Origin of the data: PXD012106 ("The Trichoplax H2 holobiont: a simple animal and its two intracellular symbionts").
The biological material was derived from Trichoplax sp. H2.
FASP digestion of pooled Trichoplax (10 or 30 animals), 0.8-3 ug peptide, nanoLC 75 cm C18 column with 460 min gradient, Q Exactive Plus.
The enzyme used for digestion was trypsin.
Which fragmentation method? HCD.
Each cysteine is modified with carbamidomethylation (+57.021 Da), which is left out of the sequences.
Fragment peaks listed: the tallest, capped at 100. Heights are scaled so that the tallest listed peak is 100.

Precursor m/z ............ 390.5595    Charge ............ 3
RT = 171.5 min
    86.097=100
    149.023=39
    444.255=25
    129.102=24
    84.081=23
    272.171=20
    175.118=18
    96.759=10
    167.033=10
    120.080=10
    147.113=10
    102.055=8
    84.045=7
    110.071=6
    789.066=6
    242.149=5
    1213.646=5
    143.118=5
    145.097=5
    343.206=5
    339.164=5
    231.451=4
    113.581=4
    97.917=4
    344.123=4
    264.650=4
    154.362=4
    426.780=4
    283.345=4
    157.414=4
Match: QLNLSGITAPR (confident)
Chemical formula: C50H88N16O16
Calculated mass: 1168.6564 Da
Mass error: +0.2 ppm
Backbone bonds with an ion: 5 of 10
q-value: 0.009
Stretches of unproven order: Q1-L2, N3-I7
Assignments: 86.097 Imm-L/I, 444.255 y4, 272.171 y2, 175.118 y1, 84.045 Imm-Q-17, 242.149 b2, 343.206 y3, 339.164 b3-17